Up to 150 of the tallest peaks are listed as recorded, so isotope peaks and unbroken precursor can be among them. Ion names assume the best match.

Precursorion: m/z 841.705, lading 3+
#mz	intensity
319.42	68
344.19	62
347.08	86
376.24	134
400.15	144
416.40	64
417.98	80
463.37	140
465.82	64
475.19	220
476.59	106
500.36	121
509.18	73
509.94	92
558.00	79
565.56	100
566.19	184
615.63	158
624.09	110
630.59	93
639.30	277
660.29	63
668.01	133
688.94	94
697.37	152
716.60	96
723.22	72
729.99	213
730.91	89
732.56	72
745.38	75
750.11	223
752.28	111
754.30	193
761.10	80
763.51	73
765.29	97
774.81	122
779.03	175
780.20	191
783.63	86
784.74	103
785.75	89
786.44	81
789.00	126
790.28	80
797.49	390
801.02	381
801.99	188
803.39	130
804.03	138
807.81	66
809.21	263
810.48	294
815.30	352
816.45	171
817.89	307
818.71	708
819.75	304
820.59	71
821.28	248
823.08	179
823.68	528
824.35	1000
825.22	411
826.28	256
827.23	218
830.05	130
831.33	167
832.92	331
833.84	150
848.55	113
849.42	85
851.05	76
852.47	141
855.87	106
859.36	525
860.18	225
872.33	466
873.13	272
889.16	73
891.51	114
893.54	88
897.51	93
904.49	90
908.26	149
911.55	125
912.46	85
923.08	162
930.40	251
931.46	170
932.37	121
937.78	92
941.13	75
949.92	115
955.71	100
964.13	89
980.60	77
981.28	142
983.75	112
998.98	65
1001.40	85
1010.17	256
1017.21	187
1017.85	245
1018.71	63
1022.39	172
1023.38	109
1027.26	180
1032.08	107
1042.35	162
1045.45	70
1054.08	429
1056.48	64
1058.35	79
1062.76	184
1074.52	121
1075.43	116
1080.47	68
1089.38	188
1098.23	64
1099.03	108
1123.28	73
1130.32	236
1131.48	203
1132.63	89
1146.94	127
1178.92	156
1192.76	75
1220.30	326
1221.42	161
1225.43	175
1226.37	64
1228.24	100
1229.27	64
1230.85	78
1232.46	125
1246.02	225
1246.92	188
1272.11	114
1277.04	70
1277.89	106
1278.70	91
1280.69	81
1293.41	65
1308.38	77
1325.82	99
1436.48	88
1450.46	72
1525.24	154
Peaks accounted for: y4 at 400.15, y9 at 859.36, y10 +A at 930.40, y10 2+ at 465.82, y12 +GS at 1074.52, y14 2+ +GD at 624.09, y15 2+ +F at 697.37, b1 +[TMT6plex]-N at 344.19, b2 +M at 475.19, b6 at 831.33, b14 2+ at 797.49, b15 2+ +A at 832.92, b16 2+ +E at 897.51, b18 2+ +DG at 983.75, b19 2+ +S at 1027.26, b20 2+ +A at 1062.76, b21 2+ +A at 1098.23, y12-H2O at 1056.48, y9 iso1 at 860.18, y10 iso1 at 931.46
Suggested sequence: [TMT6plex]-NMPGDSADLFGDGSAEDGSAAN[Ammonia-loss]GR, 0.30
Observed mass: 2522.093 Da

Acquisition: The study covers Homo sapiens and Mus musculus. Proteins were subjected to digestion with trypsin. Fragmentation method: CID. Low-resolution MS/MS; allow 0.5 m/z on fragment masses.